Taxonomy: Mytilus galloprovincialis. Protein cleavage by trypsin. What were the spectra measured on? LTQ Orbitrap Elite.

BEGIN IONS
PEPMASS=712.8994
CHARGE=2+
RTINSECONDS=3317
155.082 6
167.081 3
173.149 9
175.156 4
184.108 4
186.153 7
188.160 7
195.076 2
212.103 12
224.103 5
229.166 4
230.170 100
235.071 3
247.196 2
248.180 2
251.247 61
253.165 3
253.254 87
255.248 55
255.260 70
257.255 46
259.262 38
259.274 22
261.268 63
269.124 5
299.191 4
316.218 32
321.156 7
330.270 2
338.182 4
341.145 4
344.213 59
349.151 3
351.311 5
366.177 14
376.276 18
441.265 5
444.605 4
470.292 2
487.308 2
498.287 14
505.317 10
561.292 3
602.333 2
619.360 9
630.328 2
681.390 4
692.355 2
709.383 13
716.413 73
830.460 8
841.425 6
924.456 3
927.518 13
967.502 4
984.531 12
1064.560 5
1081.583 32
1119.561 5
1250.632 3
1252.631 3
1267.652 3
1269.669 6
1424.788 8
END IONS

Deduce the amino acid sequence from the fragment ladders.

Converting the precursor at m/z 712.8994 (2+) to neutral mass gives 1423.784 Da.

Here is the y series, read from the C-terminus and starting from water plus a proton (19.018):
y1 376.276: +357.258 = K(+229.16)
y2 505.317: +129.041 = E
y3 619.360: +114.043 = N
y4 716.413: +97.053 = P
y5 830.460: +114.047 = N
y7 984.531: +154.071 = possibly G + P (order not shown)
y8 1081.583: +97.052 = P
Delta (MH+ - last y): 343.21 = N with the terminal +229.16

Take a proton (1.007) as the start and read the b series from the N-terminus:
b1 344.213: +343.206 = N with the terminal +229.16
b2 441.265: +97.052 = P
b3 498.287: +57.022 = G
b5 709.383: +211.096 = possibly N + P (order not shown)

Joining the ladders at b 498.287 and y 830.460: 97.05 = P

The spectrum matches (tmt)-NPGPNPNEK(tmt), whose calculated mass is 1423.783 Da.

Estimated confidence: 99%
Annotation: whole tag = 230.170; y4 = 716.413; b1 = 344.213; a1 = 316.218; y8 = 1081.583; y1 = 376.276; int(PGPN) = 366.177; b3 = 498.287; b5 = 709.383; y7 = 984.531; y2 = 505.317; y3 = 619.360; prec = 1424.788; y5 = 830.460; y8-NH3 = 1064.560; b2 = 441.265; int(GPN) = 269.124; a5 = 681.390; int(PNE) = 341.145; y7-NH3 = 967.502; y2-H2O = 487.308; a3 = 470.292; b5-NH3 = 692.355; y3-NH3 = 602.333